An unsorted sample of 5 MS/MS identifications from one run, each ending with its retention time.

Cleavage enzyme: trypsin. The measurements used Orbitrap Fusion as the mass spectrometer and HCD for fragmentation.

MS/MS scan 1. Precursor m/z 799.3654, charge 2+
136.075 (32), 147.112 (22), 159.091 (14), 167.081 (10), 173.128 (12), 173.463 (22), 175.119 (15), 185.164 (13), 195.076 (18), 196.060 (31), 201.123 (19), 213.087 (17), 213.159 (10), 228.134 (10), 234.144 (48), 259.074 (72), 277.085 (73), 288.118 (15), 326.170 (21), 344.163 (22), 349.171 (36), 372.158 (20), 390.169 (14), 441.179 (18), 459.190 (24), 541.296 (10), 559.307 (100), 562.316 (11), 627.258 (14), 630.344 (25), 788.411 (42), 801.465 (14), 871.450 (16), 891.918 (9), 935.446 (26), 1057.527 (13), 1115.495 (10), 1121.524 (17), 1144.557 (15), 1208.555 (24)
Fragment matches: 147.112 (y1+ +K) | 234.144 (y2+ +S) | 349.171 (y3+ +D) | 559.307 (y5+ +PI) | 630.344 (y6+ +A) | 788.411 (y8+ +GT) | 935.446 (y9+ +M[Oxidation]) | 1121.524 (y10+ +W) | 1208.555 (y11+ +S) | 277.085 (b2+ +EM[Oxidation]) | 390.169 (b3+ +I) | 541.296 (y5-H2O+) | 871.450 (y9-CH4SO+) | 1057.527 (y10-CH4SO+) | 1144.557 (y11-CH4SO+) | 213.087 (b2-CH4SO+) | 259.074 (b2-H2O+) | 326.170 (b3-CH4SO+) | 372.158 (b3-H2O+) | 459.190 (b4-H2O+) | 173.128 (IS-CO internal) | 201.123 (IS internal) | 159.091 (immonium W)
Best candidate: EM[Oxidation]ISWM[Oxidation]GTAPIDSK (very strong, 99%)
RT (min): 40.3

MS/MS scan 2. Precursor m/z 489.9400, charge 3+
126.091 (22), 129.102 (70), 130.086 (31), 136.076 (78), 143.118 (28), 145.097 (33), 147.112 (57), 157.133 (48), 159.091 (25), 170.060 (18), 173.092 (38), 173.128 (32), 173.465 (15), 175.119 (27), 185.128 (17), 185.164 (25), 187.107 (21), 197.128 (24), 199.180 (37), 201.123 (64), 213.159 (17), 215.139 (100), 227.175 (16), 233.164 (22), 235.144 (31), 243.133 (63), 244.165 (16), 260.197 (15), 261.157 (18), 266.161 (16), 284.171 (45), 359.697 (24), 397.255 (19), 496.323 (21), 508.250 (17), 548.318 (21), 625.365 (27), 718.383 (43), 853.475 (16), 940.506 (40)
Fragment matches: 147.112 (y1+ +K) | 284.171 (y2+ +H) | 397.255 (y3+ +I) | 496.323 (y4+ +V) | 625.365 (y5+ +E) | 853.475 (y7+ +DI) | 940.506 (y8+ +S) | 243.133 (b2+ +LE) | 129.102 (y1-H2O+) | 130.086 (y1-NH3+) | 266.161 (y2-H2O+) | 215.139 (a2+)
Best candidate: LETALSDIEVIHK (very strong, 99%)
RT (min): 45.1

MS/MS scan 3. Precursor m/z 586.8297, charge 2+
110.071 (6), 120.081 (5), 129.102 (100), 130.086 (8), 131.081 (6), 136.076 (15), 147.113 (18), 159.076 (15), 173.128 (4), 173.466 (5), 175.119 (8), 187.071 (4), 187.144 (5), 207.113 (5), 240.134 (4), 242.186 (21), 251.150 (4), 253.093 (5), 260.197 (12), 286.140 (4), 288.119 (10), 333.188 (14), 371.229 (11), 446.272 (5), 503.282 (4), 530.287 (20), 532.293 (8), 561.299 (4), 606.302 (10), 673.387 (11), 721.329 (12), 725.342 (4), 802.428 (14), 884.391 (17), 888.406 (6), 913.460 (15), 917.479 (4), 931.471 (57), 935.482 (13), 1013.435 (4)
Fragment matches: 147.113 (y1+ +K) | 260.197 (y2+ +I) | 503.282 (y4+ +NE) | 673.387 (y6+ +GL) | 802.428 (y7+ +E) | 931.471 (y8+ +E) | 530.287 (y9++ +K) | 242.186 (b2+ +LK) | 371.229 (b3+ +E) | 913.460 (b8+) | 129.102 (y1-H2O+) | 130.086 (y1-NH3+)
Best candidate: LKEEGLNEIK (strong, 95%)
RT (min): 15.7

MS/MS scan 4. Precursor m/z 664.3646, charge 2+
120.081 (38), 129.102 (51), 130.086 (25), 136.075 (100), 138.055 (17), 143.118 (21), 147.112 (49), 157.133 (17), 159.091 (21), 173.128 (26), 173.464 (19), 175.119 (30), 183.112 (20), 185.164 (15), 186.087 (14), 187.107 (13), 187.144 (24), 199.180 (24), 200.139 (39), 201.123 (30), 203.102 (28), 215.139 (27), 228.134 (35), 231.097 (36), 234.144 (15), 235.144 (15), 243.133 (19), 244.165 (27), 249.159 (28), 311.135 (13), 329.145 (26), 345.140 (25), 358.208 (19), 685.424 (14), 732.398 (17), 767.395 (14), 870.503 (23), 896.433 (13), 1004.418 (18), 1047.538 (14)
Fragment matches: 147.112 (y1+ +K) | 244.165 (y2+ +P) | 358.208 (y3+ +N) | 685.424 (y6+ +TLI) | 870.503 (y8+ +NA) | 231.097 (b2+ +TE) | 345.140 (b3+ +N) | 129.102 (y1-H2O+) | 130.086 (y1-NH3+) | 203.102 (a2+)
Best candidate: TENINATLINPK (very strong, 99%)
RT (min): 31.0

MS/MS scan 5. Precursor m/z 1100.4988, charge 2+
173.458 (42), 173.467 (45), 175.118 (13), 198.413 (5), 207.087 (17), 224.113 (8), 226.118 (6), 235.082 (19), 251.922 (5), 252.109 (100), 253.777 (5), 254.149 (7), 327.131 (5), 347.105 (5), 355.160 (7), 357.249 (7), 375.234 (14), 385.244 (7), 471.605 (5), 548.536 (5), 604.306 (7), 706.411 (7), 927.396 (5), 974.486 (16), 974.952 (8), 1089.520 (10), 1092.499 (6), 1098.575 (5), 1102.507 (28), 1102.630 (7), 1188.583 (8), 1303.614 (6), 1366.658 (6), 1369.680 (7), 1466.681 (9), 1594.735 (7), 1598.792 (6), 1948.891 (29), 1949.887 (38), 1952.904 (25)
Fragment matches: 175.118 (y1+ +R) | 375.234 (y3+ +LS) | 604.306 (y5+ +ND) | 974.486 (y8+ +QLE) | 1089.520 (y9+ +D) | 1188.583 (y10+ +V) | 1303.614 (y11+ +D) | 1466.681 (y12+ +Y) | 1594.735 (y13+ +Q) | 1948.891 (y16+ +PQE) | 974.952 (y16++) | 252.109 (b2+ +HN) | 235.082 (b2-NH3+) | 224.113 (a2+) | 226.118 (PQ internal) | 355.160 (PQE internal) | 1949.887 (y16+ isotope)
Best candidate: HNPQEQYDVDQLENDLSR (very strong, 99%)
RT (min): 48.2